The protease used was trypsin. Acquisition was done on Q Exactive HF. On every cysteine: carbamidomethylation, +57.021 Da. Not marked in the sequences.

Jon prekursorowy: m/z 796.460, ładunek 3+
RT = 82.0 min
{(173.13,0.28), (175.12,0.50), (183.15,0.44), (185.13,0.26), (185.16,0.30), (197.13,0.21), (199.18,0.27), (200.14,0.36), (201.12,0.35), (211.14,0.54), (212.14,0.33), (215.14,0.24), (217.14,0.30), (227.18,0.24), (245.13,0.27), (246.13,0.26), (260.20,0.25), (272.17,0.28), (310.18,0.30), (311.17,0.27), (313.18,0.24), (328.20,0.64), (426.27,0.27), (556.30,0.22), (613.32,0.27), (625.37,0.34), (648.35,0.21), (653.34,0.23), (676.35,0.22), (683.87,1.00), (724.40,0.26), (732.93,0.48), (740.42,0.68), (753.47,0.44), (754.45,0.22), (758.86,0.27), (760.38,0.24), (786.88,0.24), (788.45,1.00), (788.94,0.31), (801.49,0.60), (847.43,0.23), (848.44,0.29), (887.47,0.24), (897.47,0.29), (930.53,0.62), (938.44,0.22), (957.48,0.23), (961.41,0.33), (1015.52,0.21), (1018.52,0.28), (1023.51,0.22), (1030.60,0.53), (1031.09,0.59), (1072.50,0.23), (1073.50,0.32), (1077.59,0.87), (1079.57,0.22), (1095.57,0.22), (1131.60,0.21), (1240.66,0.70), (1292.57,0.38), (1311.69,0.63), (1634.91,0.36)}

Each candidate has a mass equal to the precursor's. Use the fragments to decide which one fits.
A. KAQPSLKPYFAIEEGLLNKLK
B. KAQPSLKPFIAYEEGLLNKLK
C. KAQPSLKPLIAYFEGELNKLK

Selected: C, KAQPSLKPLIAYFEGELNKLK. Number of matched b and y ions: 8 for A, 8 for B and 13 for C.

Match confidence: almost certain, 99%
Interpreted peaks:
* 260.20 = y2
* 801.49 = y7
* 930.53 = y8
* 1077.59 = y9
* 1240.66 = y10
* 1311.69 = y11
* 1634.91 = y14
* 1030.60 = y18++
* 200.14 = b2
* 328.20 = b3
* 625.37 = b6
* 313.18 = b6++
* 753.47 = b7
* 310.18 = b3-H2O
* 311.17 = b3-NH3